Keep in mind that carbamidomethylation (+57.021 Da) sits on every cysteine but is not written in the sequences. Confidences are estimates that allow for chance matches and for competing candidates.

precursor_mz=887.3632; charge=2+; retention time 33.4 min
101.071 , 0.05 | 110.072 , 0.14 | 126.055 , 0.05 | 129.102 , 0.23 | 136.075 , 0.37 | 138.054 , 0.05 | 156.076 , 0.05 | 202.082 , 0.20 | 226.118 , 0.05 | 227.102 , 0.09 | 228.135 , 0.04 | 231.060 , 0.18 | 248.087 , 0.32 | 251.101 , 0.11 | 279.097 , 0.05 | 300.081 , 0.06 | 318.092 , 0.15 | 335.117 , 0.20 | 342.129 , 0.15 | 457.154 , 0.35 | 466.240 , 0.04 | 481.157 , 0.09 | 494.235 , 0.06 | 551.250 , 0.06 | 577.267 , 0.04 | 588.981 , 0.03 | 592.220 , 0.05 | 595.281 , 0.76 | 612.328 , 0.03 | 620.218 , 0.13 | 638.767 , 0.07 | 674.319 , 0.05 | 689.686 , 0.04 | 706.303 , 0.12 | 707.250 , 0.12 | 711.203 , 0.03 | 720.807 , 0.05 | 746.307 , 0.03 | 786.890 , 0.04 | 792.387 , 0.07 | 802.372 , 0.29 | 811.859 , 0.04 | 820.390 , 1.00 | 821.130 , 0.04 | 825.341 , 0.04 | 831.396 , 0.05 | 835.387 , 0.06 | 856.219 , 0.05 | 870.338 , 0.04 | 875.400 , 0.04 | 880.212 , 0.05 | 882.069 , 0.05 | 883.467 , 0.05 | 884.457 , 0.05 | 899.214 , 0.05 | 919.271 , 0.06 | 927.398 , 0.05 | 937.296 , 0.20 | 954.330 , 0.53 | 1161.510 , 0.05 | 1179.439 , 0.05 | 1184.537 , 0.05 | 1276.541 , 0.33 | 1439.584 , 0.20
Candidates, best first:
#1 LNEHTPQPEDDYSND | confident
Modifications: none | Calculated monoisotopic mass: 1772.7126 Da | Explained intensity: 79% | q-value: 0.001 | Observed mass: 1772.712 Da
Assignments: 248.087 is y2 | 335.117 is y3 | 954.330 is y8 | 1179.439 is y10 | 228.135 is b2 | 494.235 is b4 | 595.281 is b5 | 820.390 is b7 | 1161.510 is b10 | 1276.541 is b11 | 638.767 is b11 2+ | 1439.584 is b12 | 231.060 is y2-NH3 | 318.092 is y3-NH3 | 481.157 is y4-NH3 | 711.203 is y6-NH3 | 937.296 is y8-NH3 | 577.267 is b5-H2O | 674.319 is b6-H2O | 802.372 is b7-H2O | 466.240 is a4 | 202.082 is int(SN) | 226.118 is int(PQ) | 227.102 is int(PE) | 251.101 is int(YS) | 279.097 is int(DY) | 342.129 is int(PED) | 457.154 is int(PEDD) | 620.218 is int(PEDDY) | 707.250 is int(PEDDYS) | 101.071 is immonium Q | 110.072 is immonium H | 136.075 is immonium Y

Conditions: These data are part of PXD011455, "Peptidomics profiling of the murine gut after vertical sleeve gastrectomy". organism=Mus musculus. Sample details: extract: 80% acetonitrile supernatant, HLB solid phase extraction, reduced and alkylated peptides. The peptides went into the measurement without being digested by a protease. Mass spectrometer used: Q Exactive.